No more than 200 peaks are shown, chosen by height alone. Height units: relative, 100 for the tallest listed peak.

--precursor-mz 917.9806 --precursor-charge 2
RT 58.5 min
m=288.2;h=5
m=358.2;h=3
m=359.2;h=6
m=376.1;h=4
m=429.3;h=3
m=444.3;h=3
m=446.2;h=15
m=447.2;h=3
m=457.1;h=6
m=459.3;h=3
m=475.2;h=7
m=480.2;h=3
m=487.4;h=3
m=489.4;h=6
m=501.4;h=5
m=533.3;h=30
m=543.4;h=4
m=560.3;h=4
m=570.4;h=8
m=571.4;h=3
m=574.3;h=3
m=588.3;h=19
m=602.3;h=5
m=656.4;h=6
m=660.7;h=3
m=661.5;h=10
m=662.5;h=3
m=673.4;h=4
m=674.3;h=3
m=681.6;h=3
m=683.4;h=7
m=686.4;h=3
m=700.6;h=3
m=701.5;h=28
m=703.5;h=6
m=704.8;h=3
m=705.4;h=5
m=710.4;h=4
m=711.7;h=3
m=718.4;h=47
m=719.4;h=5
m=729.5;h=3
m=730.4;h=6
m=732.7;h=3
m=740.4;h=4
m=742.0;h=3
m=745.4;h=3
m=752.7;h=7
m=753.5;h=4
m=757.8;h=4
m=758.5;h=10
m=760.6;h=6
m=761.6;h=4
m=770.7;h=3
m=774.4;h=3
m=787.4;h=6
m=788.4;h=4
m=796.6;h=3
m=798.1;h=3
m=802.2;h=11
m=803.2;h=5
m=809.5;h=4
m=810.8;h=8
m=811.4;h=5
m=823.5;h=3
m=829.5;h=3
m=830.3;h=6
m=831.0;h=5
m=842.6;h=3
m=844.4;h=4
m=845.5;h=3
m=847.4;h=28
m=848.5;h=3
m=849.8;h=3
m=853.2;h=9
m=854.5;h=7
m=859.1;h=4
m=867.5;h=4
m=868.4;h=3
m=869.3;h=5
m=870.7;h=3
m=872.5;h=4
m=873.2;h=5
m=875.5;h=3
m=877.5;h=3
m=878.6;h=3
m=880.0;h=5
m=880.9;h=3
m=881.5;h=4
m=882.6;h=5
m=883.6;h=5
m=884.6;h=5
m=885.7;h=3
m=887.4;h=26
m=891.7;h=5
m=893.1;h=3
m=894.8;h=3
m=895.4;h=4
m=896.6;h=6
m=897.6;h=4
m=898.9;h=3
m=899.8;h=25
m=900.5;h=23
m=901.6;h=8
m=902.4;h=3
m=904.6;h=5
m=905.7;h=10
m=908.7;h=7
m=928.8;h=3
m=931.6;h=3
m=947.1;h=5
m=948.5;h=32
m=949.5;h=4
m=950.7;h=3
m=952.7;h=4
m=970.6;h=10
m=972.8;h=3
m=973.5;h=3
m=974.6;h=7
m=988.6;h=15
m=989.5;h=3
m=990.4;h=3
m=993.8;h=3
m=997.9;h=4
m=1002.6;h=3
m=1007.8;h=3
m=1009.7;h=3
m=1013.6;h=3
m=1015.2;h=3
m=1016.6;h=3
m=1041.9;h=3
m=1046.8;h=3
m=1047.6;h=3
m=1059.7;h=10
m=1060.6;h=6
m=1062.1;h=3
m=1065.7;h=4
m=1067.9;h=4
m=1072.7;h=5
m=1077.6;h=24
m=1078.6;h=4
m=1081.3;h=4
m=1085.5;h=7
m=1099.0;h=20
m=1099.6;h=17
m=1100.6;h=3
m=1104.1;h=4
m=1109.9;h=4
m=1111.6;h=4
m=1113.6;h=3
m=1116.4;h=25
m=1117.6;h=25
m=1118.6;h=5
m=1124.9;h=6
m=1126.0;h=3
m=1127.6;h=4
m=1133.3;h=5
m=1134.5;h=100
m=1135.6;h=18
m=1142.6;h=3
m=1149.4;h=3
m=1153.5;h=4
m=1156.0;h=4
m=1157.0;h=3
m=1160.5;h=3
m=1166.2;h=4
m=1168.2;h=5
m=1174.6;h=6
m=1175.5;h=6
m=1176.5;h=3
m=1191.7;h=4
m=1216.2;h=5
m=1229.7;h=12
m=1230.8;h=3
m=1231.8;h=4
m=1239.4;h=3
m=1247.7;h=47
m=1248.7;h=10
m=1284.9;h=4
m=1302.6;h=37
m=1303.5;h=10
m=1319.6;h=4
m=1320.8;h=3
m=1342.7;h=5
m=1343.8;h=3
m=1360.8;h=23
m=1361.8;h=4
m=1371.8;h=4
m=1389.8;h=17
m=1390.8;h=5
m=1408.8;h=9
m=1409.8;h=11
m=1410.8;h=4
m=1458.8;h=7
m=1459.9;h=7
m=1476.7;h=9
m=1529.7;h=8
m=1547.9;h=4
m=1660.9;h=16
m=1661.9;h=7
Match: EFVVILGETEGQSSAIR (confidence 99%)
PTMs: none; Error: -0.3 ppm; Bond coverage: 13 of 16; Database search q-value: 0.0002; Observed mass: 1833.947 Da; Order not shown by the fragments: E1-V4
Assignments: 1134.5 y11, 718.4 y7, 1247.7 y12, 1302.6 b12, 948.5 y9, 533.3 y5, 701.5 b6, 847.4 y8, 887.4 b8, 1077.6 y10, 1360.8 y13, 588.3 b5, 1135.6 y11 isotope, 1389.8 b13, 1099.6 b10-H2O, 1660.9 b16, 988.6 b9, 446.2 y4, 1248.7 y12 isotope, 970.6 b9-H2O, 1303.5 b12 isotope, 758.5 b7, 661.5 y6, 1476.7 b14, 570.4 b5-H2O, 683.4 b6-H2O, 1661.9 b16 isotope, 475.2 b4, 359.2 y3, 1174.6 b11, 1342.7 y13-H2O, 719.4 y7 isotope, 288.2 y2, 1390.8 b13 isotope, 949.5 y9 isotope, 740.4 b7-H2O, 673.4 a6, 1078.6 y10 isotope, 1361.8 y13 isotope, 560.3 a5, 848.5 y8 isotope, 989.5 b9 isotope, 1100.6 b10-H2O isotope, 571.4 b5-H2O isotope, 662.5 y6 isotope, 358.2 b3-H2O

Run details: Experimental condition: run type: fraction series; organism: Methanosaeta and Candidatus Velamenicoccus archaeovorus (enrichment culture); material: cells; medium: methanogenic medium with limonene as carbon source; extract: 10 000 S pellet (10kS cells); fraction: gel slice 01. The digestion used trypsin. The fragmentation method was CID, and the measurements were made on LTQ Orbitrap Velos. Fragments were measured at unit resolution, so match them within 0.5 m/z.